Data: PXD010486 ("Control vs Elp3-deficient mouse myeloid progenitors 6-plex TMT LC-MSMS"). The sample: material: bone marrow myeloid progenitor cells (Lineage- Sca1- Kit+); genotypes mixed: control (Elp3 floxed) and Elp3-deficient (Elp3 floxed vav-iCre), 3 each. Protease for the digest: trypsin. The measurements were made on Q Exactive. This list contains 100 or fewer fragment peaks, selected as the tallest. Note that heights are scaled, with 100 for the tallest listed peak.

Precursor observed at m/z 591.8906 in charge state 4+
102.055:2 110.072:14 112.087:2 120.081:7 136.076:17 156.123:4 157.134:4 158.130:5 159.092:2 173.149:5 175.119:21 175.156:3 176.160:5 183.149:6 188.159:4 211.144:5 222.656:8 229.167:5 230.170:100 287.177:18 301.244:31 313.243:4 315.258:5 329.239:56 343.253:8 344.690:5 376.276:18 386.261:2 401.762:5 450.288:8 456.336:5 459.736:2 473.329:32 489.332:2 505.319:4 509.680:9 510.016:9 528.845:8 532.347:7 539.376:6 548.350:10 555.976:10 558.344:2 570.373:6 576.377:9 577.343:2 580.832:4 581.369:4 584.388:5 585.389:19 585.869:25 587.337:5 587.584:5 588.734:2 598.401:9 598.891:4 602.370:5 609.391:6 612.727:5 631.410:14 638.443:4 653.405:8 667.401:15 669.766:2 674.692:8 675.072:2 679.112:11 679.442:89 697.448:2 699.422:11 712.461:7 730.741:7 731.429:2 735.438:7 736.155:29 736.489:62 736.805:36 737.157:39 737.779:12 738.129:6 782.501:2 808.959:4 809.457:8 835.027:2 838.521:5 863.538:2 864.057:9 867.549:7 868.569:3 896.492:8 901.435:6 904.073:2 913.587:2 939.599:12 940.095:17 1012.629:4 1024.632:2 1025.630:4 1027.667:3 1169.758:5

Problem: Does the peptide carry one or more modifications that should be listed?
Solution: Yes, the peptide has a TMT 6/10/11-plex tag on the N-terminus, a TMT 6/10/11-plex tag on K7, a TMT 6/10/11-plex tag on K10 and a TMT 6/10/11-plex tag on K13.

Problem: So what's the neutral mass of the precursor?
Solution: Using (m/z − 1.00728) × 4, the mass is 2363.533 Da.

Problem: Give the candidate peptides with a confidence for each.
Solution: {"(+229.16)-VPLVAEK(+229.16)PLK(+229.16)EPK(+229.16)": "secure"}

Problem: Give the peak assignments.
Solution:
- 230.170: cleaved tag
- 679.442: y12^3
- 329.239: b1
- 473.329: y2
- 301.244: a1
- 585.389: y6^2
- 376.276: y1
- 631.410: b11^3
- 576.377: y9^3
- 510.016: y7^3 isotope
- 509.680: y7^3
- 598.401: b7^2
- 864.057: y9^2
- 867.549: PLVAEK(+229.16) internal
- 539.376: b3
- 609.391: y10^3
- 838.521: b6
- 1169.758: y6
- 602.370: y3
- 638.443: b4
- 102.055: immonium E
- 913.587: y10^2
- 697.448: EK(+229.16)PL internal
- 558.344: AEK(+229.16) internal

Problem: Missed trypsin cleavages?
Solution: 1 altogether: after K10.

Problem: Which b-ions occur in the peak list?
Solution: b1, b3, b4, b6, b7 and b11.

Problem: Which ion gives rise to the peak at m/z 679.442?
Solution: The signal at m/z 679.442 is annotated y12^3: the last 12 residues (PLVAEKPLKEPK), charge 3+.

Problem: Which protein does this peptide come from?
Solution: Glycine--tRNA ligase (Gars1, Q9CZD3), residues 468 to 480.